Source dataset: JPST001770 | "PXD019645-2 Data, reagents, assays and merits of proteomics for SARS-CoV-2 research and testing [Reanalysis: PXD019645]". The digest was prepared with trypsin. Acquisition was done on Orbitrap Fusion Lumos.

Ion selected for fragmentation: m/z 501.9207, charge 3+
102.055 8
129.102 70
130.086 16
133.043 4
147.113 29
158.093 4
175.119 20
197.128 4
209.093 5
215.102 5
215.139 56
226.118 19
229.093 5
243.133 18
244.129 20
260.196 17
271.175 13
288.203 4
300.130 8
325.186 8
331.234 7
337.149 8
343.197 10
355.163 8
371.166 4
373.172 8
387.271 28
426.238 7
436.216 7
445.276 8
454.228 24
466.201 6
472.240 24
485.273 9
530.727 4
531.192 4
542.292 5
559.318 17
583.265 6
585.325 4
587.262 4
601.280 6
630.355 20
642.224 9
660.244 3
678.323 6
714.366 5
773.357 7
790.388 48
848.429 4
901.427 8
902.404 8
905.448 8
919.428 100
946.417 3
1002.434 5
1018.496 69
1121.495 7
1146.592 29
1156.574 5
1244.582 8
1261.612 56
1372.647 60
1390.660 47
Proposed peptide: LEDKVEC[Carbamidomethyl]ANNALK (0.99)
Modified residues: carbamidomethylation on C7; Theoretical neutral mass: 1502.7399 Da; Backbone bonds with an ion: 12 of 12; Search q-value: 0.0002
Assignments:
102.055 8 immonium E
129.102 70 y1-H2O
130.086 16 y1-NH3
133.043 4 immonium C(cam)
147.113 29 y1
158.093 4 ?
175.119 20 ?
197.128 4 ?
209.093 5 ?
215.102 5 ?
215.139 56 a2
226.118 19 ?
229.093 5 internal NN
243.133 18 b2
244.129 20 internal DK
260.196 17 y2
271.175 13 ?
288.203 4 ?
300.130 8 internal ANN
325.186 8 ?
331.234 7 y3
337.149 8 ?
343.197 10 internal DKV
355.163 8 internal EDK-H2O
371.166 4 internal ANNA
373.172 8 internal EDK
387.271 28 ?
426.238 7 ?
436.216 7 ?
445.276 8 y4
454.228 24 ?
466.201 6 ?
472.240 24 internal EDKV
485.273 9 ?
530.727 4 ?
531.192 4 ?
542.292 5 y5-NH3
559.318 17 y5
583.265 6 ?
585.325 4 b5
587.262 4 b10 2+
601.280 6 ?
630.355 20 y6
642.224 9 ?
660.244 3 ?
678.323 6 ?
714.366 5 b6
773.357 7 y7-NH3
790.388 48 y7
848.429 4 ?
901.427 8 ?
902.404 8 y8-NH3
905.448 8 ?
919.428 100 y8
946.417 3 ?
1002.434 5 ?
1018.496 69 y9
1121.495 7 ?
1146.592 29 y10
1156.574 5 ?
1244.582 8 ?
1261.612 56 y11
1372.647 60 y12-H2O
1390.660 47 y12